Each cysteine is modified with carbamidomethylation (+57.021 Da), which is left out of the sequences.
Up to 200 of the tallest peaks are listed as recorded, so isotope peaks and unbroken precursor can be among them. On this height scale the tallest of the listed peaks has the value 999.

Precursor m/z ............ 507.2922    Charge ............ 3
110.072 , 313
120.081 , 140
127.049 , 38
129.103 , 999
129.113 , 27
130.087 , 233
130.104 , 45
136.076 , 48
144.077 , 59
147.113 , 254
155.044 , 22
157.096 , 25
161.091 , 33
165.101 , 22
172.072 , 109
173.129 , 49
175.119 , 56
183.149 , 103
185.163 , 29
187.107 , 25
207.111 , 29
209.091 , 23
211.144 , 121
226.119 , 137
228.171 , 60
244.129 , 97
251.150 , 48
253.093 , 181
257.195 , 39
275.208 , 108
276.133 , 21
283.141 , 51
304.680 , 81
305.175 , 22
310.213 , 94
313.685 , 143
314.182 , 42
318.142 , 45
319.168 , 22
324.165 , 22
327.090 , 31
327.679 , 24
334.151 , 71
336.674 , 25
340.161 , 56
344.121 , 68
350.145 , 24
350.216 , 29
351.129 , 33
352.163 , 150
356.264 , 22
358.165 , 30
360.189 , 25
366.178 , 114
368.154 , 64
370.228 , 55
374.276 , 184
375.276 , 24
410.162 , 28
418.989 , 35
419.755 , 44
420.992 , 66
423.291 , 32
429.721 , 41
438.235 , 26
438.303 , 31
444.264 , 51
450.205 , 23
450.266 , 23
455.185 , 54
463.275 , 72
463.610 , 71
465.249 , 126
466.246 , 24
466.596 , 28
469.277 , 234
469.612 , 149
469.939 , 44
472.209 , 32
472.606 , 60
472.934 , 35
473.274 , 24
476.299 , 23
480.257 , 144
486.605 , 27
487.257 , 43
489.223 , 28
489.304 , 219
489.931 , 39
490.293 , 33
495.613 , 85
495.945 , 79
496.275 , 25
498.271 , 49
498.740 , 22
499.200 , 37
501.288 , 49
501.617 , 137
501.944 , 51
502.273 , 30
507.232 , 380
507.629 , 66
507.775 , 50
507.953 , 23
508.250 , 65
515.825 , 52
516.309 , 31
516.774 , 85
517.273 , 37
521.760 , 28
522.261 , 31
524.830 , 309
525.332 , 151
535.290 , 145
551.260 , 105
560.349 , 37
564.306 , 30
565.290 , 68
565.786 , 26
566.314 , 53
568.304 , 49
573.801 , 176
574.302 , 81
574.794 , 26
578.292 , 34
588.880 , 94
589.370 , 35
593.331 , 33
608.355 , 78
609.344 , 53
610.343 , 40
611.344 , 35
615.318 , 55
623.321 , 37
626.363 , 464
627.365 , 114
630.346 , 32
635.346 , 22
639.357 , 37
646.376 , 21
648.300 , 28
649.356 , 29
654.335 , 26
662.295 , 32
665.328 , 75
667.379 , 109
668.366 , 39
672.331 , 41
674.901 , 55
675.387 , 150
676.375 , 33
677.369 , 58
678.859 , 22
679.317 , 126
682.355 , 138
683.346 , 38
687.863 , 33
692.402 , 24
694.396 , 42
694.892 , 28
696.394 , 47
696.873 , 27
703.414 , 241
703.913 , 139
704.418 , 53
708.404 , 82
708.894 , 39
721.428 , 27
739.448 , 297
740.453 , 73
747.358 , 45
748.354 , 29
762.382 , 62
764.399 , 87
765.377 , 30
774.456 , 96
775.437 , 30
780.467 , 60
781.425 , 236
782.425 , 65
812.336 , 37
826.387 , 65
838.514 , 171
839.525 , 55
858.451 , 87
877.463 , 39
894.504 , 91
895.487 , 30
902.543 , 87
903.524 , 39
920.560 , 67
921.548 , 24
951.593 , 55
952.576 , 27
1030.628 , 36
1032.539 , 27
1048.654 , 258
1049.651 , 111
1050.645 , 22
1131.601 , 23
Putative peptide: NGGDKPLVIHDVKK
Match probability: 0.99
Mods: none
Formula: C67H114N20O20
Monoisotopic mass: 1518.8518 Da
Mass error: +1.9 ppm
Backbone bonds with an ion: 12 of 13
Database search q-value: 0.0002
Organism: Segatella baroniae
Precursor neutral mass: 1518.855 Da
Order taken from the database: G3-D4
Fragment ions: 129.103 is y1-H2O+; 626.363 is y5+; 110.072 is imm H; 524.830 is y9++; 739.448 is y6+; 1048.654 is y9+; 147.113 is y1+; 703.414 is y13++; 781.425 is b8+; 469.277 is y13+++; 130.087 is y1-NH3+; 489.304 is y4+; 374.276 is y3+; 253.093 is int HD; 573.801 is b11++; 838.514 is y7+; 525.332 is y9++ iso1; 352.163 is int HDV; 675.387 is int PLVIHD; 469.612 is y13+++ iso1; 313.685 is y5++; 703.913 is y13++ iso1; 682.355 is b7+; 501.617 is precursor-NH3+++; 465.249 is int VIHD; 211.144 is int PL; 627.365 is y5+ iso1; 366.178 is int IHD; 1049.651 is y9+ iso1; 172.072 is b2+; 275.208 is y2+; 551.260 is b6-H2O+; 183.149 is int PL-CO; 588.880 is y10++; 310.213 is int PLV; 894.504 is b9+; 764.399 is b8-NH3+; 304.680 is y5-H2O++; 574.302 is b11++ iso1; 608.355 is y5-H2O+; 665.328 is b7-NH3+; 740.453 is y6+ iso1; 565.290 is b11-NH3++; 344.121 is b4+; 782.425 is b8+ iso1; 228.171 is int VK; 144.077 is a2+; 674.901 is y12++; 951.593 is y8+; 370.228 is y6++; 839.525 is y7+ iso1; 455.185 is b5-NH3+; 704.418 is y13++ iso2; 515.825 is y9-H2O++; 501.288 is precursor-H2O+++; 251.150 is int IH; 130.104 is y1-H2O+ iso1; 375.276 is y3+ iso1; 476.299 is y8++; 356.264 is y3-H2O+; 305.175 is y5-NH3++; 155.044 is b2-NH3+; 1050.645 is y9+ iso2; 276.133 is b6-H2O++
Probable co-eluting peptide: GVSVHPGYAK (2+), giving 157.096 is b2+; 244.129 is b3+; 438.235 is y4+; 480.257 is b5+; 535.290 is y5+; 858.451 is y8+

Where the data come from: Source organism: Segatella baroniae B14. Conditions of this sample: strain: B14; material: cells; medium: M2-B. Peptides were produced with trypsin as the protease. The instrument in this experiment was Q Exactive HF; ions were fragmented by HCD.